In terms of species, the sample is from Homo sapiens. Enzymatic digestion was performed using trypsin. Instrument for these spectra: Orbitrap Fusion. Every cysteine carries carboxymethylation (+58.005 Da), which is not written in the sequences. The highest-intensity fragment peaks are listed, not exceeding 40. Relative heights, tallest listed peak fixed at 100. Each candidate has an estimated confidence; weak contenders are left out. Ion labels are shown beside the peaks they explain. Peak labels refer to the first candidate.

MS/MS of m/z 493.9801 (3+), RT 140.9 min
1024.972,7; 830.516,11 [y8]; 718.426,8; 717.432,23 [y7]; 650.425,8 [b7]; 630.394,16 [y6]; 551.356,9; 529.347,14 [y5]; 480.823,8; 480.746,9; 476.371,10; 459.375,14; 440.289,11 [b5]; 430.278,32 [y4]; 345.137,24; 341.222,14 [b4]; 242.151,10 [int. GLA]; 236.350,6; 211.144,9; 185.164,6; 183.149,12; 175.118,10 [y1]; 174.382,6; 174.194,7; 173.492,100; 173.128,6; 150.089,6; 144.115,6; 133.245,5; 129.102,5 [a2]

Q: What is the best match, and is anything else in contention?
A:
  VGLAVPILSTVAALR - near certain, 99%

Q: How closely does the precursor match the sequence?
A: The mass error is 0.0 ppm, as the calculated m/z is 493.9801.

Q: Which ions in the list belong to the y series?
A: y1, y4, y5, y6, y7 and y8.

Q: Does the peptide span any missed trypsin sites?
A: It has none.

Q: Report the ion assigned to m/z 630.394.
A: For m/z 630.394, the assignment is y6: the last 6 residues (TVAALR), charge 1+.